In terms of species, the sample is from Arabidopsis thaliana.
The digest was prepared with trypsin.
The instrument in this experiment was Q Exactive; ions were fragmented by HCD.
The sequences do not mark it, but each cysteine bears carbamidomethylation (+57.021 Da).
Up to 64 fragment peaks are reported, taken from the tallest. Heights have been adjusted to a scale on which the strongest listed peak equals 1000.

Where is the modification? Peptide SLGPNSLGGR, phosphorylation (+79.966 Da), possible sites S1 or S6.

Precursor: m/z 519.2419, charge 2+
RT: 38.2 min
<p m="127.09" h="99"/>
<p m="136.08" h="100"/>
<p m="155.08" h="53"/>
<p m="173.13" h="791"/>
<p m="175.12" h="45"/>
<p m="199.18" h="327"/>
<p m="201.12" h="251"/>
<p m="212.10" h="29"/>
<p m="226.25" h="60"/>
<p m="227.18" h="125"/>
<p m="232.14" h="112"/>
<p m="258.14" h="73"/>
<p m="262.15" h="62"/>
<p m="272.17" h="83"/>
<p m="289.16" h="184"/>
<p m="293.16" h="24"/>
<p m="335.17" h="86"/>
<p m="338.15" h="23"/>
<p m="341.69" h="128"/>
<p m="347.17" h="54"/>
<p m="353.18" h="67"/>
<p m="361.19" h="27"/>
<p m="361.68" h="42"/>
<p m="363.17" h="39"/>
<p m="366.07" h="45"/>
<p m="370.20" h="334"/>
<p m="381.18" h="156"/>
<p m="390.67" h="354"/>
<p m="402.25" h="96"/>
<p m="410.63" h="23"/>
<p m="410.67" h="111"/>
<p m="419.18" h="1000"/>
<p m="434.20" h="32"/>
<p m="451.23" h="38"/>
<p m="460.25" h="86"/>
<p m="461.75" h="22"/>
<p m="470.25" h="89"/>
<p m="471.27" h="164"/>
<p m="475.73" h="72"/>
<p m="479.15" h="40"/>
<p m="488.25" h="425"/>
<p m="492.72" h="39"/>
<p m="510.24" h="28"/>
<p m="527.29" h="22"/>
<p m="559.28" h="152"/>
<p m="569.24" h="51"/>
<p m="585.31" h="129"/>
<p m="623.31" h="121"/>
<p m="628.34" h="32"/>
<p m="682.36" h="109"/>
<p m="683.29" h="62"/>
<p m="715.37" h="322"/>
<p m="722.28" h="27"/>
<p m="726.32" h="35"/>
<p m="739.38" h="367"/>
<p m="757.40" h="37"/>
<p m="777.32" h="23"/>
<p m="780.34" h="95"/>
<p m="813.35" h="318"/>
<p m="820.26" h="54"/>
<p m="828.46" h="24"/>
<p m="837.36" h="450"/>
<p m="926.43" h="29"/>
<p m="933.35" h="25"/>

The site is S6, that is, SLGPNS[Phospho]LGGR. Fits S6, not S1: y7^2 at 390.67, y8^2 at 419.18 and y8 at 837.36.

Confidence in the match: 99%
Fragment annotation: 127.09 (GP-CO internal), 155.08 (GP internal), 173.13 (a2), 175.12 (y1), 201.12 (b2), 212.10 (PN internal), 232.14 (y2), 258.14 (b3), 289.16 (y3), 293.16 (y6-H3PO4^2), 341.69 (y7-H3PO4^2), 370.20 (y8-H3PO4^2), 390.67 (y7^2), 402.25 (y4), 410.67 (y8-NH3^2), 419.18 (y8^2), 451.23 (b5-H2O), 470.25 (precursor-H3PO4^2), 471.27 (y5-H3PO4), 475.73 (y9^2), 510.24 (precursor-H2O^2), 569.24 (y5), 585.31 (y6-H3PO4), 682.36 (y7-H3PO4), 683.29 (y6), 739.38 (y8-H3PO4), 780.34 (y7), 837.36 (y8)